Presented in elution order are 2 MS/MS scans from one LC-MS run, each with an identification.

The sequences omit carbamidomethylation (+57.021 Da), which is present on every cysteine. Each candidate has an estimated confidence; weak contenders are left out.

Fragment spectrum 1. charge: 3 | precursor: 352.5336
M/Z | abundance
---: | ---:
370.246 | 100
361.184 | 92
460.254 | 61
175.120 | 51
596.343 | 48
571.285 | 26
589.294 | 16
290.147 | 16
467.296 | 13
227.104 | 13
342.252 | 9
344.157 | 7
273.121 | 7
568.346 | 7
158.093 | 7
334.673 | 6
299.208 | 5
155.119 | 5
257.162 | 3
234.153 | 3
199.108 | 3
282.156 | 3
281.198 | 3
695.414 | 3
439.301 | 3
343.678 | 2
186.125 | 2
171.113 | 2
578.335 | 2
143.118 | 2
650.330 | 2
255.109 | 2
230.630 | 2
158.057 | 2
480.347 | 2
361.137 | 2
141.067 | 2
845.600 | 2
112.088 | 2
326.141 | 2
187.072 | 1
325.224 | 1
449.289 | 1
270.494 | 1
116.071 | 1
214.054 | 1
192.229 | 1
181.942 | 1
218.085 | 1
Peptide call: KGLAPEVADR (secure)
Modified residues: none | Elemental formula: C45H78N14O15
Fragment ions:
112.088: imm R-NH3
143.118: internal GL-CO
158.093: y1-NH3
171.113: internal GL
175.120: y1
186.125: b2
187.072: internal AD
199.108: internal PE-CO
227.104: internal PE
230.630: y4(2+)
234.153: b5(2+)
273.121: y2-NH3
281.198: b3-H2O
290.147: y2
299.208: b3
334.673: y6-H2O(2+)
342.252: a4
343.678: y6(2+)
344.157: y3-NH3
361.184: y3
370.246: b4
439.301: a5
449.289: b5-H2O
460.254: y4
467.296: b5
568.346: a6
571.285: y5-H2O
578.335: b6-H2O
589.294: y5
596.343: b6
695.414: b7

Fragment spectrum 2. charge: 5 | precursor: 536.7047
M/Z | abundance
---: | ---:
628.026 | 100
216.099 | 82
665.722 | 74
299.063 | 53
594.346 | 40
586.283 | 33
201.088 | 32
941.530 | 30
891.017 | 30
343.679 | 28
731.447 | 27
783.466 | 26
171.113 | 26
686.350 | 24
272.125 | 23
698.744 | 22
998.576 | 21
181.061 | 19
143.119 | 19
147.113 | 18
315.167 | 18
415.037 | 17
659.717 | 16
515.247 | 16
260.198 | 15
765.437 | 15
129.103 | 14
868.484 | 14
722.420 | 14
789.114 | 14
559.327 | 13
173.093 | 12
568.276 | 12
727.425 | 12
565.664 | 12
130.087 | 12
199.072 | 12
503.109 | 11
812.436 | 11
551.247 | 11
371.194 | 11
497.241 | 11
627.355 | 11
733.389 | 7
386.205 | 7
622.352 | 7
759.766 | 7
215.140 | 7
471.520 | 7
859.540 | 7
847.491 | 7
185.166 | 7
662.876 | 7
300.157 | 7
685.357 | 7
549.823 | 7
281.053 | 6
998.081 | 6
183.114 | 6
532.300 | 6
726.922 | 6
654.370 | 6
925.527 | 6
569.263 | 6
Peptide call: SQVAEAVLTSQLKAHQEKPNFIIK (secure)
Modified residues: none | Elemental formula: C120H199N33O36
Fragment ions:
129.103: y1-H2O
130.087: y1-NH3
143.119: internal VA-CO
147.113: y1
171.113: internal VA
173.093: internal AE-CO
199.072: b2-NH3
201.088: internal AE
215.140: internal LT
216.099: b2
260.198: y2
272.125: internal AEA
300.157: internal VAE
315.167: b3
371.194: internal VAEA
386.205: b4
497.241: b5-H2O
515.247: b5
549.823: y9-H2O(2+)
568.276: b6-H2O
569.263: b6-NH3
586.283: b6
594.346: y15(3+)
627.355: y10(2+)
628.026: y16(3+)
654.370: y11-NH3(2+)
662.876: y11(2+)
665.722: y17(3+)
685.357: b7
698.744: y18(3+)
722.420: y19(3+)
726.922: y12(2+)
731.447: y6
765.437: y20(3+)
783.466: y13(2+)
789.114: y21(3+)
847.491: y14(2+)
859.540: y7
891.017: y15(2+)
941.530: y16(2+)
998.081: y17(2+)

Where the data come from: organism=Homo sapiens. Fragmentation technique: HCD.